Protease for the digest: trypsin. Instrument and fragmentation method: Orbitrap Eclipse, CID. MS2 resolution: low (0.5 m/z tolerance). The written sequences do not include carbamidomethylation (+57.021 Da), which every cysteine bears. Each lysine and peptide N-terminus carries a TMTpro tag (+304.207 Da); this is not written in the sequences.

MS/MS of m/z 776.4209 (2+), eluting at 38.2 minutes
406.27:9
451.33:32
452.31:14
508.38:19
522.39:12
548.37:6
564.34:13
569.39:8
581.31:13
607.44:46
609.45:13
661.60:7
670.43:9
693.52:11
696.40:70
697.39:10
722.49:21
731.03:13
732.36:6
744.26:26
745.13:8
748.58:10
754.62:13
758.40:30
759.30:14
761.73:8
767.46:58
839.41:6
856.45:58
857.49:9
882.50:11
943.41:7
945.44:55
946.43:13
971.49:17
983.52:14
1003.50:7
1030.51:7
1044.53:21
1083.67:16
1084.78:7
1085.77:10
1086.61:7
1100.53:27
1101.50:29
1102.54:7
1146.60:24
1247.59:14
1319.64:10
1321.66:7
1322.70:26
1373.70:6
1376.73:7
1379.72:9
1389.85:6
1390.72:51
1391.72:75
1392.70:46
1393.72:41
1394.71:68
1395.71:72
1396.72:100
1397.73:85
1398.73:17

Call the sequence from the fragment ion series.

The 2+ precursor at m/z 776.4209 corresponds to a neutral mass of 1550.827 Da.

y fragments, read from the C-terminus, starting with one water and one proton (19.018):
y1 451.33: +432.31 = K(+304.21)
y2 508.38: +57.05 = G
y3 607.44: +99.06 = V
y4 722.49: +115.05 = D
y5 882.50: +160.01 = C(+57.02)
y6 983.52: +101.02 = T
y7 1146.60: +163.08 = Y
Gap between the last y ion and the whole peptide (MH+): 405.23 = T with the terminal +304.21

b series, N-terminal residue first, counted from a proton (1.007):
b1 406.27: +405.26 = T with the terminal +304.21
b2 569.39: +163.12 = Y
b3 670.43: +101.04 = T
b5 945.44: +275.01 = a gap that may be C(+57.02) + D, or F + Q, or M(+15.99) + Q (this step gives no order)
b6 1044.53: +99.09 = V
b7 1101.50: +56.97 = G
Last b ion to MH+ minus water: 432.32 = K(+304.21)

Record: peptide TYTCDVGK, matched; mass 1550.826 Da, calculated.

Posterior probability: 99%
Fragment ions: [(451.33, "y1"), (508.38, "y2"), (607.44, "y3"), (722.49, "y4"), (882.50, "y5"), (983.52, "y6"), (1146.60, "y7"), (406.27, "b1"), (569.39, "b2"), (670.43, "b3"), (945.44, "b5"), (1044.53, "b6"), (1101.50, "b7"), (767.46, "precursor-H2O 2+"), (946.43, "b5 iso1"), (1102.54, "b7 iso1")]